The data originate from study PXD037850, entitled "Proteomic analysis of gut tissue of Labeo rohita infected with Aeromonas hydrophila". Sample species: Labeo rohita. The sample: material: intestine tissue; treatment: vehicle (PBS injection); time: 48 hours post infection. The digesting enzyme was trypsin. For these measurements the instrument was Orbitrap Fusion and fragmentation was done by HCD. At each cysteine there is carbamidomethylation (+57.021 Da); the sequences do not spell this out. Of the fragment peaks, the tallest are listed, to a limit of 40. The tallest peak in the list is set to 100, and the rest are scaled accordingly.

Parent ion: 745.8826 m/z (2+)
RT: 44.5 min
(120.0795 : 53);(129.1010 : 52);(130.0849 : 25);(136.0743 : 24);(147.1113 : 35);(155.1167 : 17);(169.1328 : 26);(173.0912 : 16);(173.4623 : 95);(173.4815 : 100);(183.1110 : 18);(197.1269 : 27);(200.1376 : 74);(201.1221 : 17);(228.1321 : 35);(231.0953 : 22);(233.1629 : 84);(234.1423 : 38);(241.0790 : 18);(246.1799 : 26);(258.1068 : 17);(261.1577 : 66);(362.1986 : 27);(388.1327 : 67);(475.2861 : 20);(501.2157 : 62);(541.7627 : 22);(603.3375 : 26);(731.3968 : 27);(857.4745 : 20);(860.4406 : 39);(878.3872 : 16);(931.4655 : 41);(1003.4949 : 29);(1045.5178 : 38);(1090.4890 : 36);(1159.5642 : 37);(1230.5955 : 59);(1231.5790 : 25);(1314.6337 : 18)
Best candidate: IFANNAEQQLQSK - 0.99
PTMs: none
Calculated mass: 1489.7525 Da
Precursor mass error: -1.2 ppm
Cleavages seen: 11 of 12
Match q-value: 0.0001
Order not fixed by the main ion series: I1-F2
Fragment ions:
- 120.08: immonium F
- 129.10: y(1)-H2O
- 130.08: y(1)-NH3
- 147.11: y(1)
- 233.16: a(2)
- 234.14: y(2)
- 261.16: b(2)
- 362.20: y(3)
- 475.29: y(4)
- 603.34: y(5)
- 731.40: y(6)
- 860.44: y(7)
- 931.47: y(8)
- 1045.52: y(9)
- 1159.56: y(10)
- 1230.60: y(11)